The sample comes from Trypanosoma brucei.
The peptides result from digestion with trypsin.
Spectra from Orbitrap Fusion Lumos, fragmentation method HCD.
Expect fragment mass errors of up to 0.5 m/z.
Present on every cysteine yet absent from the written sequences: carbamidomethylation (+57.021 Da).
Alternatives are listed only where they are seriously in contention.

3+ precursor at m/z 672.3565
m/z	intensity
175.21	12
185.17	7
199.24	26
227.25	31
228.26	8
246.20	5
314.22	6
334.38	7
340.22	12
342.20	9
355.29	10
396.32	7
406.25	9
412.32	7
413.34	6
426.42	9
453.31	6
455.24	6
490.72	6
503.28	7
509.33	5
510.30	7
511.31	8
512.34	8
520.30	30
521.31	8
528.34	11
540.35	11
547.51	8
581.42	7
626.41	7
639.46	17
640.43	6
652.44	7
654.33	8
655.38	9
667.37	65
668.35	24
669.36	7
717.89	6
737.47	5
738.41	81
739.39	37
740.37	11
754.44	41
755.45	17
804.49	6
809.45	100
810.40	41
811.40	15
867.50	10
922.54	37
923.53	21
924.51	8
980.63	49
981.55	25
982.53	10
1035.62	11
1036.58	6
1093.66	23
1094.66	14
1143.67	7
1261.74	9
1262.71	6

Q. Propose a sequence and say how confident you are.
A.
#1 LLQGGAVDPELLAAFNCAR (0.90)

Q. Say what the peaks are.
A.
m/z 175.21: y1
m/z 199.24: a2
m/z 227.25: b2
m/z 246.20: y2
m/z 334.38: y5 2+
m/z 355.29: b3
m/z 406.25: y3
m/z 412.32: b4
m/z 426.42: b9 2+
m/z 503.28: y4-NH3
m/z 520.30: y4
m/z 521.31: y4 M+1
m/z 540.35: b6
m/z 547.51: b11 2+
m/z 639.46: b7
m/z 640.43: b7 M+1
m/z 667.37: y5
m/z 668.35: y5 M+1
m/z 737.47: b8-NH3
m/z 738.41: y6
m/z 739.39: y6 M+1
m/z 754.44: b8
m/z 755.45: b8 M+1
m/z 809.45: y7
m/z 810.40: y7 M+1
m/z 922.54: y8
m/z 923.53: y8 M+1
m/z 980.63: b10
m/z 981.55: b10 M+1
m/z 1035.62: y9
m/z 1036.58: y9 M+1
m/z 1093.66: b11
m/z 1094.66: b11 M+1
m/z 1261.74: y11
m/z 1262.71: y11 M+1

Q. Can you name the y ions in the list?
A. y1, y2, y3, y4, y5, y6, y7, y8, y9 and y11.

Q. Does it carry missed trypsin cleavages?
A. No missed sites.

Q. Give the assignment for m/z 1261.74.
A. m/z 1261.74 represents y11, namely the last 11 residues (PELLAAFNCAR), charge 1+.